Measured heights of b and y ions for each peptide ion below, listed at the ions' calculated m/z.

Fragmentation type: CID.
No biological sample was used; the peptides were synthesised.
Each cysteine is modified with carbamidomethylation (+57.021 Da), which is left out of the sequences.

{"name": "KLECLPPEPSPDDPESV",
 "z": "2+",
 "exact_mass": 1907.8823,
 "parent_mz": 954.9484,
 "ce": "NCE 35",
 "MZ": [334.1609,371.2289,431.2137,484.2495,531.2595,546.2406,576.2919,624.8183,644.3436,661.2675,682.3317,741.3964,758.3203,788.3716,838.4492,845.3523,852.8929,896.4089,942.4051,967.4918,1064.5444,1071.4476,1151.5765,1168.5005,1248.6293,1265.5532,1363.6562,1378.6372,1478.6832,1538.6680,1575.7360,1667.7104,1704.7786,1780.7946],
 "abundance": [1,11,131,3,17,28,3,5,639,6,4,55,217,17,67,24,118,127,397,469,16,14,209,64,22,999,69,38,290,15,5,9,3,1],
 "label": ["y3","b3","y4","b8^2+","b4","y5","b10^2+","b11^2+","b5","y6","b12^2+","b6","y7","b14^2+","b7","y8","b15^2+","b16^2+","y9","b8","b9","y10","b10","y11","b11","y12","b12","y13","b13","y14","b14","y15","b15","y16"]}

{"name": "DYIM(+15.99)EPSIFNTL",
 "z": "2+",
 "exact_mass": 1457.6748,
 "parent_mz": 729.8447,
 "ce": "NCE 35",
 "MZ": [279.0975,392.1816,494.2609,539.2170,607.3450,668.2596,694.3770,765.3124,791.4298,852.3444,920.4724,965.4285,1067.5078,1112.4968,1180.5918,1226.5398],
 "abundance": [207,154,359,482,593,999,143,51,788,56,274,605,233,237,24,129],
 "label": ["b2","b3","y4","b4","y5","b5","y6","b6","y7","b7","y8","b8","y9","b9","y10","b10"]}

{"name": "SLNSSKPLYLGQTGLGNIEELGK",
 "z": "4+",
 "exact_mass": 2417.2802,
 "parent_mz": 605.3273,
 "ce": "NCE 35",
 "MZ": [201.1234,204.1343,288.1554,309.1663,315.1663,317.2183,344.6974,401.7189,402.1983,414.2347,430.2296,446.2609,486.7717,489.2303,515.2824,552.3084,565.8062,575.3035,580.8192,617.3253,644.0263,644.8484,658.3463,688.3876,702.0477,714.3781,714.8883,723.8830,777.7567,780.4250,796.4199,802.4305,808.9358,827.4622,859.4520,865.9572,901.4883,922.4993,965.5358,972.5360,987.0206,990.5255,1009.0519,1029.5575,1051.5419,1052.5679,1130.6052,1136.5946,1160.6310],
 "abundance": [138,87,28,19,30,75,93,99,82,23,260,169,149,66,131,141,187,999,40,24,13,78,217,234,95,72,575,772,140,399,33,209,235,24,459,424,6,52,30,77,13,33,23,44,82,56,13,1,7],
 "label": ["b2","y2","y5^2+","b6^2+","b3","y3","y6^2+","y7^2+","b4","b8^2+","y8^2+","y4","y9^2+","b5","y10^2+","b10^2+","y11^2+","y5","b11^2+","b6","y18^3+","b12^2+","y13^2+","y6","y20^3+","b7","y14^2+","b14^2+","y22^3+","b15^2+","y15^2+","y7","b16^2+","b8","y8","b17^2+","y17^2+","b18^2+","y18^2+","y9","b19^2+","b9","y19^2+","y10","b20^2+","y20^2+","y11","b22^2+","b11"]}